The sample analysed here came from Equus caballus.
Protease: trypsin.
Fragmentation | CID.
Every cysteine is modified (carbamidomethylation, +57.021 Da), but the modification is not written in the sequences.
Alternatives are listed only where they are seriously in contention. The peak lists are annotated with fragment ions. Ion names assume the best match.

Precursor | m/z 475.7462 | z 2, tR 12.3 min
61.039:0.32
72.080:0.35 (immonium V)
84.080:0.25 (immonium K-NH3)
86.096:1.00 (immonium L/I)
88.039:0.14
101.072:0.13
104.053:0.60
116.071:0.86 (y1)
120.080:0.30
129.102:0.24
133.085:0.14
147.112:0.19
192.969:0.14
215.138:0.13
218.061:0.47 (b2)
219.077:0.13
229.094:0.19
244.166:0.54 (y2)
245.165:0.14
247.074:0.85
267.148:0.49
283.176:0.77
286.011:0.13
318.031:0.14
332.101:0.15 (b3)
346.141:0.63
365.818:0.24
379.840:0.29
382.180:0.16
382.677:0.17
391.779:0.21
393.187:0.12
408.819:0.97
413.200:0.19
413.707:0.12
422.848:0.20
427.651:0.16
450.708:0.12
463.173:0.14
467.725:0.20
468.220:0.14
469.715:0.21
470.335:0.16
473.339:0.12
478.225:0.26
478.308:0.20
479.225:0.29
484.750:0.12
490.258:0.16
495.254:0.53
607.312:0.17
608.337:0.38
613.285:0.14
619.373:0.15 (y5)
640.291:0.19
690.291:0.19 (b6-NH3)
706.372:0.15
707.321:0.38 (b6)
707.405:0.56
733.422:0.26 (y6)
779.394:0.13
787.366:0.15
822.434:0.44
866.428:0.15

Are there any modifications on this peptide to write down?
None to report.

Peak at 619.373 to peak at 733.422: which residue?
The separation is 114.049, consistent with asparagine (N) at residue mass 114.043.

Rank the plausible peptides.
GCNLYVKP
Confidence in the match: 90%